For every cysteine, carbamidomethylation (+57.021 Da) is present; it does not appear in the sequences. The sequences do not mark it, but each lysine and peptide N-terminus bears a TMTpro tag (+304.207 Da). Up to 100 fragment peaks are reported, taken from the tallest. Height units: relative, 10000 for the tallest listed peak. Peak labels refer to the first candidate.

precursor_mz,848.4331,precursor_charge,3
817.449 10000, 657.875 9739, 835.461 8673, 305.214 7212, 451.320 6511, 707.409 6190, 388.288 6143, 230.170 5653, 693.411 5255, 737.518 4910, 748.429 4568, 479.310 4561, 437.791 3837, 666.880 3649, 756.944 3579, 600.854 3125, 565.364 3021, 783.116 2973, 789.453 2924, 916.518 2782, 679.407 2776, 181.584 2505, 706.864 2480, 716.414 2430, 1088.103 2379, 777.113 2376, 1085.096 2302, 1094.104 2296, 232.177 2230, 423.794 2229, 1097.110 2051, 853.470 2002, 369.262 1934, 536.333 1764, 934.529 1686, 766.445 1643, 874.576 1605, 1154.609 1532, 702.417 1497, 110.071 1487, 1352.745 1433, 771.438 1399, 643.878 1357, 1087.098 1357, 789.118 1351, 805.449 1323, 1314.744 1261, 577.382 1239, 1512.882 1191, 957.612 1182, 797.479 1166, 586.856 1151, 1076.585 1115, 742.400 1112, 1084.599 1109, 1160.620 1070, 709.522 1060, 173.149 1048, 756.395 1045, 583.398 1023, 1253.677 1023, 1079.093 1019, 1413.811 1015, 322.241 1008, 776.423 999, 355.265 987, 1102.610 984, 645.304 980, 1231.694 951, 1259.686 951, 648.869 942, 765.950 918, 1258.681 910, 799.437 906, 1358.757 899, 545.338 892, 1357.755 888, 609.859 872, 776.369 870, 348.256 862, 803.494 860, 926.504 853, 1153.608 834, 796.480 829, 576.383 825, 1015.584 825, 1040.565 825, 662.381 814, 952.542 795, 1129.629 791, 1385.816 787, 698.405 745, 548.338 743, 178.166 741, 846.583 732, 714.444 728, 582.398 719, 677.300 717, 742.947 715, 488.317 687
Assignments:
110.071	immonium H
305.214	intact tag
369.262	b1(2+)
437.791	b2(2+)
451.320	y1
479.310	b3-H3PO4(2+)
536.333	b4-H3PO4(2+)
548.338	y2-NH3
565.364	y2
600.854	b5-H3PO4(2+)
657.875	b6-H3PO4(2+)
662.381	y3-NH3
679.407	y3
706.864	b6(2+)
707.409	b7-H3PO4(2+)
709.522	a1
737.518	b1
748.429	y4-H3PO4
756.395	b7(2+)
756.944	b8-H3PO4(2+)
835.461	y5-H3PO4
846.583	a2
874.576	b2
934.529	y6-H3PO4
957.612	b3-H3PO4
1314.744	b6-H3PO4
1413.811	b7-H3PO4
1512.882	b8-H3PO4
Call: KHT[Phospho]NENVVSS[Phospho]NNK
Confidence in the match: 0.50
Runners-up: KHT[Phospho]NENVVS[Phospho]SNNK, 0.45
These differ only in where the modification sits.
Protein: Uncharacterized protein (PF3D7_0704300, A0A143ZVW7) | Residues: 1093-1105 | Organism: Plasmodium falciparum

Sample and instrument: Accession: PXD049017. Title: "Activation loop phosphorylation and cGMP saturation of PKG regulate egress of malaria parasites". The origin of the sample is Plasmodium falciparum 3D7. Experimental condition: strain: 3D7; material: schizonts; treatment: compound 2 for 2 h then washout for 15 min; extract: phosphopeptides (SMOAC TiO2 and Fe-NTA), high pH reversed-phase fraction; tmt mix: PKG-GFP control, pkg T695A and pkg T695E lines (rapamycin treated), 3 biological x 2 technical replicates; fraction: 4. Digestion: trypsin. Instrument and fragmentation method: Orbitrap Eclipse, HCD.